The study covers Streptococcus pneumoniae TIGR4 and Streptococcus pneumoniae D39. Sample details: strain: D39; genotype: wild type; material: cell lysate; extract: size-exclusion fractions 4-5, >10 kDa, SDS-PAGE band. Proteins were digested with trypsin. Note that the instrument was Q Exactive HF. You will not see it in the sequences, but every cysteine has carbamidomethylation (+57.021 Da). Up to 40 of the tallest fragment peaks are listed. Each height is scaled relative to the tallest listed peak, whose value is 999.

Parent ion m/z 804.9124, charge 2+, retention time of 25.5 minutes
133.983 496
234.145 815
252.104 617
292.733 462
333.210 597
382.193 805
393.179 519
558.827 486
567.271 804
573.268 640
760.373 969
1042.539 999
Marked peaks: 234.145 is y2 +SK | 333.210 is y3 +V | 1042.539 is y10 | 382.193 is b3 +MIH | 567.271 is b5 +NA | 573.268 is b11-H2O^2
Match: MIHNAPHTSSSIVSK - very likely
Modifications: none
Share of listed intensity explained: 57%
Protein: FeS assembly protein SufB (sufB, A0A0H2ZM29)
Location: 336-350
Species: Streptococcus pneumoniae
Residues the ladder does not order: M1-H3, N4-A5, P6-I12, S14-K15